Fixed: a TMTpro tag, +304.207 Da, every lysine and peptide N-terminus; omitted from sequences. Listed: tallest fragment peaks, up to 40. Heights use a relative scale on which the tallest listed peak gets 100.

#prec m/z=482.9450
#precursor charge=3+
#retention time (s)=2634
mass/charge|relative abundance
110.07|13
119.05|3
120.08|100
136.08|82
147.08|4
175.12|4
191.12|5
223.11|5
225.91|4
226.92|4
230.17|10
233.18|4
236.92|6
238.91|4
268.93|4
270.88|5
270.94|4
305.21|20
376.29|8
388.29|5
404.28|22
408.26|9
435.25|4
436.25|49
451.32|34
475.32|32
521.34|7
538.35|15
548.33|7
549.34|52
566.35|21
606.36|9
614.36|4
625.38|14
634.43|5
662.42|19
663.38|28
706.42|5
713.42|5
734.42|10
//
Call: VAMGAFDK
Probability: 0.99
Other contenders: nothing close
Theoretical neutral mass: 1445.8198 Da
Bond coverage: 7 of 7
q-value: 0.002
Protein: Medium-chain specific acyl-CoA dehydrogenase, mitochondrial (ACADM, P11310)
Position in protein: 272-279
Stretches of unproven order: none
Ion assignments:
Imm-F 120.08
whole tag 305.21
a1 376.29
b1 404.28
y1 451.32
b2 475.32
y2-H2O 548.33
y2 566.35
b3 606.36
b4 663.38
a5 706.42
y3 713.42
b5 734.42

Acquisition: The sample was prepared from Homo sapiens. The sample: strain: LNCaP; material: nuclear lysate. Proteins were proteolysed with trypsin. Spectra were recorded on Orbitrap Exploris 480 using HCD fragmentation.